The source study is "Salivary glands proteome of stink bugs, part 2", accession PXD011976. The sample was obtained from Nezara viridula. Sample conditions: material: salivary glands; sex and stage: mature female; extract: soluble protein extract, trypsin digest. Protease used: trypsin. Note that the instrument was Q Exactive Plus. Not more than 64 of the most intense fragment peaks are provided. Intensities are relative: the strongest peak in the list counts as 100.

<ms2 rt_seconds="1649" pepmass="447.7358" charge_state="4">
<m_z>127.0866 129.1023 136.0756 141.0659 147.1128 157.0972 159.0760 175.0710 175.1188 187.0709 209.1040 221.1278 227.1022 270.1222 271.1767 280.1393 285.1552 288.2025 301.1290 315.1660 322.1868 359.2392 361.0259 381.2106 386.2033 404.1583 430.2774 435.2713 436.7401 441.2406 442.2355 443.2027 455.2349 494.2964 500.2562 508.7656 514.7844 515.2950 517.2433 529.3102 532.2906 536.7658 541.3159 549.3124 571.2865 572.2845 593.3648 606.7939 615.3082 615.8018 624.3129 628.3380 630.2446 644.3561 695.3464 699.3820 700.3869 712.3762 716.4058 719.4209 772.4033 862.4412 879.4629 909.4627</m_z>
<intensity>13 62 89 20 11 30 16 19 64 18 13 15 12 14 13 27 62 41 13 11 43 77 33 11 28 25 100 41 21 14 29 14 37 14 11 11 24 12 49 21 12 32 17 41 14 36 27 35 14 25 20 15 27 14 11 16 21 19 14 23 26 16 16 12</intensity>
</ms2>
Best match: KADAMLAAHYASQAALR
Certainty: very high
Modifications: none | Precursor mass error: -0.4 ppm | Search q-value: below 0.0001 | From protein: Peptidase M24 domain-containing protein (NEZAVI_LOCUS12516, A0A9P0HM83) | Residues: 138-154 | Neutral mass: 1786.914 Da
Annotated peaks: 136.08 (immonium Y), 141.07 (int AS-H2O), 159.08 (int AS), 175.12 (y1+), 187.07 (int AD), 209.10 (int AH), 271.18 (y2-NH3+), 280.14 (int AAH), 288.20 (y2+), 301.13 (int HY), 315.17 (b3+), 359.24 (y3+), 386.20 (b4+), 430.28 (y4+), 443.20 (int AAHY), 455.23 (b9++), 500.26 (y9-NH3++), 508.77 (y9++), 517.24 (b5+), 536.77 (b10++), 571.29 (y11-NH3++), 572.28 (b11++), 606.79 (b12-H2O++), 615.80 (b12++), 628.34 (y6-NH3+), 699.38 (y7-NH3+), 716.41 (y7+), 772.40 (b8+), 862.44 (y8-NH3+), 879.46 (y8+), 909.46 (b9+)